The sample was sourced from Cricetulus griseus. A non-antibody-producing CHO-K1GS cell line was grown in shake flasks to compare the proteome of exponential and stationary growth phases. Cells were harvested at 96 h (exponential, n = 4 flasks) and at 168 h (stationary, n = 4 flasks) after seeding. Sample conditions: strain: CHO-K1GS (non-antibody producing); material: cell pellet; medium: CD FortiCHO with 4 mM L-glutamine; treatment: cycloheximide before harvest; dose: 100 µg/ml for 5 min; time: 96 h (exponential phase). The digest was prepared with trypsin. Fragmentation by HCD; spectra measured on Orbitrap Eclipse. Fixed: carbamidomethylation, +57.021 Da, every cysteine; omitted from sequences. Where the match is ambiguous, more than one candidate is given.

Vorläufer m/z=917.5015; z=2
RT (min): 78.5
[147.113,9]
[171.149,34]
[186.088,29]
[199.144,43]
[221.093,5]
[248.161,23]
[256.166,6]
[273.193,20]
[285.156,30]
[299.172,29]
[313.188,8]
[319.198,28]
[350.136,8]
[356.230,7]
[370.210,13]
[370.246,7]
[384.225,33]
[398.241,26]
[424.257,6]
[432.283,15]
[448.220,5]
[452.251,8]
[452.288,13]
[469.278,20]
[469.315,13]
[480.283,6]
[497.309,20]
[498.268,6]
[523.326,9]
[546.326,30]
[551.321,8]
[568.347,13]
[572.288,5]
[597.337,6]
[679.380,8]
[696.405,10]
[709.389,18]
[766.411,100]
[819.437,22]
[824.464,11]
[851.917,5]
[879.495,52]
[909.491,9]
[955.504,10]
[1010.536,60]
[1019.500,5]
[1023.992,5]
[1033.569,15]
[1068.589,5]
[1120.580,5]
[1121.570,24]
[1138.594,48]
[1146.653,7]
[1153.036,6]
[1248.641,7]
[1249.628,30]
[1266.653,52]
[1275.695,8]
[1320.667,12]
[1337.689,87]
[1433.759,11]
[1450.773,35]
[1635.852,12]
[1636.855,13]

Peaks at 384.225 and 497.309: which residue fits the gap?
Taking the difference yields 113.084, in agreement with leucine or isoleucine (L/I), residue mass 113.084.

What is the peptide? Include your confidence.
  VVGQLAQQMIGYNLATK	99%

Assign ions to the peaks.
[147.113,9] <y1>
[171.149,34] <a2>
[186.088,29] <int. GQ>
[199.144,43] <b2>
[221.093,5] <int. GY>
[248.161,23] <y2>
[256.166,6] <b3>
[273.193,20] <n/a>
[285.156,30] <int. VGQ>
[299.172,29] <int. GQL>
[313.188,8] <int. QLA>
[319.198,28] <y3>
[350.136,8] <n/a>
[356.230,7] <a4>
[370.210,13] <int. GQLA>
[370.246,7] <n/a>
[384.225,33] <b4>
[398.241,26] <int. VGQL>
[424.257,6] <n/a>
[432.283,15] <y4>
[448.220,5] <int. IGYN>
[452.251,8] <n/a>
[452.288,13] <n/a>
[469.278,20] <n/a>
[469.315,13] <a5>
[480.283,6] <b5-NH3>
[497.309,20] <b5>
[498.268,6] <n/a>
[523.326,9] <n/a>
[546.326,30] <y5>
[551.321,8] <b6-NH3>
[568.347,13] <b6>
[572.288,5] <n/a>
[597.337,6] <n/a>
[679.380,8] <b7-NH3>
[696.405,10] <b7>
[709.389,18] <y6>
[766.411,100] <y7>
[819.437,22] <n/a>
[824.464,11] <b8>
[851.917,5] <n/a>
[879.495,52] <y8>
[909.491,9] <n/a>
[955.504,10] <b9>
[1010.536,60] <y9>
[1019.500,5] <n/a>
[1023.992,5] <n/a>
[1033.569,15] <n/a>
[1068.589,5] <b10>
[1120.580,5] <y10-H2O>
[1121.570,24] <y10-NH3>
[1138.594,48] <y10>
[1146.653,7] <n/a>
[1153.036,6] <n/a>
[1248.641,7] <y11-H2O>
[1249.628,30] <y11-NH3>
[1266.653,52] <y11>
[1275.695,8] <n/a>
[1320.667,12] <y12-NH3>
[1337.689,87] <y12>
[1433.759,11] <y13-NH3>
[1450.773,35] <y13>
[1635.852,12] <y15>
[1636.855,13] <y15 M+1>
Likely co-fragmented peptide: TATQSAEITIPVTFEAR/2 at m/z 917.98, with y7 at 819.437 | y9 at 1033.569 | y10 at 1146.653 | y11 at 1275.695